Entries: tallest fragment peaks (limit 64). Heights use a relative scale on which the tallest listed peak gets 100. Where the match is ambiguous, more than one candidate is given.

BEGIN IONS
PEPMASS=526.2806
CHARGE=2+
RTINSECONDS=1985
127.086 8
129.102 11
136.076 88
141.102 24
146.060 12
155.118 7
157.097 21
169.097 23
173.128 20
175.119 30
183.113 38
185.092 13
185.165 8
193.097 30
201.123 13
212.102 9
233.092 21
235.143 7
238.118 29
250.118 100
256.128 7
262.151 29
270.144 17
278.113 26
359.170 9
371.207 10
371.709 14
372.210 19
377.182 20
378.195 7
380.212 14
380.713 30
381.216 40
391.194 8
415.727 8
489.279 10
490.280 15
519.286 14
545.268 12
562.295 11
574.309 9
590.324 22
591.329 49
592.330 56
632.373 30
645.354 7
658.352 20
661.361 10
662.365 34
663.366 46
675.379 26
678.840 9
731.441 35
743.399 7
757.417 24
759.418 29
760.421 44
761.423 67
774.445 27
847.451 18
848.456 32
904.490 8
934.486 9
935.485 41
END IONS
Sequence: NYVIK(+43.01)ESR
Posterior probability: 90%
Modified residues: carbamylation on K5 | Calculated mass: 1050.5458 Da | Matched intensity: 29% | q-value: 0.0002 | Source protein: DNA topoisomerase 1 (topA, A0A918UKD9)
Annotated peaks: {"y1 +R": 175.119, "y2 +S": 262.151, "y3 +E": 391.194, "y4 +K(+43.01)": 562.295, "y5 +I": 675.379, "y6 +V": 774.445, "b2 +NY": 278.113, "b3 +V": 377.182, "b5 +IK(+43.01)": 661.361, "y4-NH3": 545.268, "y5-NH3": 658.352, "y6-NH3": 757.417, "b3-H2O": 359.170, "a2": 250.118, "Y immonium": 136.076}

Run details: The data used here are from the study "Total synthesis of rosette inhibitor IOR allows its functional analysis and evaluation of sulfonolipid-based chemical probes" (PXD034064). Photoaffinity probe (7.5 µM) labelling with UV crosslinking, then click chemistry to biotin-TAMRA. Streptavidin enrichment with on-bead trypsin/Lys-C digestion, or in-gel digestion. Nano-LC on a 50 cm C18 column, DDA on Q Exactive Plus/HF. Proteins were cut into peptides with trypsin.